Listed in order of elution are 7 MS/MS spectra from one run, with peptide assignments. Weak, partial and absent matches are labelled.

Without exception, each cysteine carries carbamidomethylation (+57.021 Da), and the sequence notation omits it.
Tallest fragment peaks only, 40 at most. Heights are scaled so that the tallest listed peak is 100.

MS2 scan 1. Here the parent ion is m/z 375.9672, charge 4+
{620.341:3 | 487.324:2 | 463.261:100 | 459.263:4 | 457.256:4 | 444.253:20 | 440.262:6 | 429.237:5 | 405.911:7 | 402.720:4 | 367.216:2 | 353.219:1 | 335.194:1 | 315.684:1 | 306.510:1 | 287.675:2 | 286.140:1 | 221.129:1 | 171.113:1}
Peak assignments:
287.675 → y5^2
402.720 → y7^2 +TE
459.263 → y8^2 +I
306.510 → y8^3
405.911 → y11^3 +GLK
444.253 → y12^3 +D
463.261 → y13^3 +G
171.113 → b2 +LG
286.140 → b3 +D
Likeliest peptide: LGDGLKITEGSRVR - 0.90
Modifications: none; Formula: C63H113N21O21; Explained intensity: 84%; From protein: ATP synthase subunit alpha, chloroplastic (atpA, P26526); Protein positions: 77-90

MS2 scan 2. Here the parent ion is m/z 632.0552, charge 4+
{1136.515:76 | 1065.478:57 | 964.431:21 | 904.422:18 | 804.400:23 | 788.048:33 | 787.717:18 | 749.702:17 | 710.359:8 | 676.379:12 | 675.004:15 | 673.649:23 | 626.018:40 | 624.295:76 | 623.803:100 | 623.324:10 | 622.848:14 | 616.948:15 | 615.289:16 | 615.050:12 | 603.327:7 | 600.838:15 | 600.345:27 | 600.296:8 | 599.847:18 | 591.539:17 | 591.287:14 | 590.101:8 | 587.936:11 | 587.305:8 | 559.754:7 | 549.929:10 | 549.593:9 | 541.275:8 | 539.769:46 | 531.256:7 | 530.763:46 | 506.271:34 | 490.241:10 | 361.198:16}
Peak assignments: none made
Likeliest peptide: not identified

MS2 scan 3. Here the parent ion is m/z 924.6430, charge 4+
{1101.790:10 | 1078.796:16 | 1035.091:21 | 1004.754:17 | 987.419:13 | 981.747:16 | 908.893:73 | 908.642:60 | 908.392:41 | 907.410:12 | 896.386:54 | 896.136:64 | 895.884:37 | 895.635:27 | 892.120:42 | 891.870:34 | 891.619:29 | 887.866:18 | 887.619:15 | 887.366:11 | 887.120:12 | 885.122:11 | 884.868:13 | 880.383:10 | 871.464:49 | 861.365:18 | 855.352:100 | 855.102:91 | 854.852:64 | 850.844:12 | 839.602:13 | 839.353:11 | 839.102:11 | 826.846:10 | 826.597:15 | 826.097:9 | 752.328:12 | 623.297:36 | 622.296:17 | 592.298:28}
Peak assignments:
592.298 → y5
752.328 → y6 +C
907.410 → y15^2
987.419 → y16^2 +C
1078.796 → y28^3
895.635 → y31^4 +GCK
861.365 → b16^2
981.747 → b26^3
1035.091 → b27^3 +C
908.392 → p-64^4
895.884 → y31^4 M+1
896.136 → y31^4 M+2
896.386 → y31^4 M+3
908.642 → p-64^4 M+1
908.893 → p-64^4 M+2
Likeliest peptide: DGCKASQM[+15.9949]ASAPRTEDCVGCKRCETACPTDFL with an M+1 precursor - 0.60

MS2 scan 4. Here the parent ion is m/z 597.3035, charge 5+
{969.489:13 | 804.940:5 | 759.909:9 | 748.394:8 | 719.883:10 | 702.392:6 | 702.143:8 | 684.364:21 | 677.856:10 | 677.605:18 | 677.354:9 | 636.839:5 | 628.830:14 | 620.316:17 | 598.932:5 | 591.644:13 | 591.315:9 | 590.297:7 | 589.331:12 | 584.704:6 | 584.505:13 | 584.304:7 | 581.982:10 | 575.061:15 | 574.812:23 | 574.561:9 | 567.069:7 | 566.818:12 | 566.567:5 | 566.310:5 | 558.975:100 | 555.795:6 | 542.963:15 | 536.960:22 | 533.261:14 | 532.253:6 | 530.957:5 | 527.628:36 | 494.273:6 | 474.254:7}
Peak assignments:
584.304 → p-64^5
584.505 → p-64^5 M+1
584.704 → p-64^5 M+2
Likeliest peptide: M[+15.9949]QYGDNFGTKRAGVPDLSTLPSNRAAAK with an M+1 precursor - 0.30; else LMWLRTTINYQYRYGTTTMEALRT - 0.20

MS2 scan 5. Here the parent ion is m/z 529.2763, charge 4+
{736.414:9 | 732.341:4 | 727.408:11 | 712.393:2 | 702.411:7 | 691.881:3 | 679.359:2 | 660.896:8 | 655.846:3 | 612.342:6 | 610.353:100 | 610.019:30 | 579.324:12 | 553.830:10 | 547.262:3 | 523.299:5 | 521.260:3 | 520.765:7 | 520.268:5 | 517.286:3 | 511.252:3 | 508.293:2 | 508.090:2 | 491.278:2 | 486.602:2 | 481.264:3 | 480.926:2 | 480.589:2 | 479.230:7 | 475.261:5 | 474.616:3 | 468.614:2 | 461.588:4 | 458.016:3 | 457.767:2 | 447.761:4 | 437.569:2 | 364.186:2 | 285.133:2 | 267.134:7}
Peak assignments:
547.262 → y4
732.341 → y6 +GQ
479.230 → y8^2 +PQ
579.324 → b10^2
691.881 → b12^2 +PQ
461.588 → b12^3
Likeliest peptide: RASRYPVLVDPQGQGREW - 0.60

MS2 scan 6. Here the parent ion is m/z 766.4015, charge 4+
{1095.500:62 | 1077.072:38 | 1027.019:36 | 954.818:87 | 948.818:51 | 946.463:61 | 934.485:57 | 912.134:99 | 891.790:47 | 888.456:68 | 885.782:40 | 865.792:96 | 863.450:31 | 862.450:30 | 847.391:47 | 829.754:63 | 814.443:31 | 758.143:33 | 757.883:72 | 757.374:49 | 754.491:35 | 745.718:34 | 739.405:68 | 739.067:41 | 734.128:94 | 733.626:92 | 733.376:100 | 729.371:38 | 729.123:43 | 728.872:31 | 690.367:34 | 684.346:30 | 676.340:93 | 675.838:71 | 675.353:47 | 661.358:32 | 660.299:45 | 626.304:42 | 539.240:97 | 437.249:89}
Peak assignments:
690.367 → y6
862.450 → y8 +TA
739.067 → y22^3
888.456 → y26^3
912.134 → y27^3 +A
954.818 → y28^3 +Q
847.391 → b8
829.754 → b25^3
891.790 → b27^3 +SV
934.485 → b28^3 +K
739.405 → y22^3 M+1
863.450 → y8 M+1
Likeliest peptide: AKQAGFEDPATEVSKRLGATAATADSVKEL with an M+1 precursor - 0.90
Modifications: none; Formula: C131H217N37O47; Explained intensity: 30%; From protein: Uncharacterized protein (CHLRE_13g581600v5, A8HTX7); Protein positions: 124-153

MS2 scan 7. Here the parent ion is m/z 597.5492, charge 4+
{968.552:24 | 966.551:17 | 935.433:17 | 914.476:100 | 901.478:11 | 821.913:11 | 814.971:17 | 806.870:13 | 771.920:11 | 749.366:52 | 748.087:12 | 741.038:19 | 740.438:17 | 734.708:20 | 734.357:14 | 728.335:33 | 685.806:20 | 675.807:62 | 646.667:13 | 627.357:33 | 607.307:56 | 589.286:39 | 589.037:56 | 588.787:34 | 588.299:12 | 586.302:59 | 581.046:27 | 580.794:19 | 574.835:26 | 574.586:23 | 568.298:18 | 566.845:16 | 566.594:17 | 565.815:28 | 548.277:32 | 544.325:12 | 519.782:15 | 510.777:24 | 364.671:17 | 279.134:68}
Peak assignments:
544.325 → y4
901.478 → y7 +EEV
685.806 → b11^2
806.870 → b13^2 +LE
580.794 → p-64^4
581.046 → p-64^4 M+1
Likeliest peptide: RNM[+15.9949]CHQVNINSLEEVIKHF with an M+3 precursor - 0.60

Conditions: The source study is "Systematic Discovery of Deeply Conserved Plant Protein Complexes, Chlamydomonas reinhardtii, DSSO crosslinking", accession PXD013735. The sample under study is from Chlamydomonas reinhardtii. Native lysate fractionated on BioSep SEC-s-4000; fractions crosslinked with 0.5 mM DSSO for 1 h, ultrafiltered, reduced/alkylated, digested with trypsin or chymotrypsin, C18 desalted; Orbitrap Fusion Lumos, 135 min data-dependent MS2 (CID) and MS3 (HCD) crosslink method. Conditions of this sample: run type: fraction series; strain: UTEX 90; material: whole-cell native extract; treatment: DSSO crosslinking (0.5 mM, 1 hour); extract: size exclusion chromatography fraction of native extract; fraction: SEC fraction 6. Protein cleavage by chymotrypsin. How were the spectra acquired? On Orbitrap Fusion Lumos, using CID.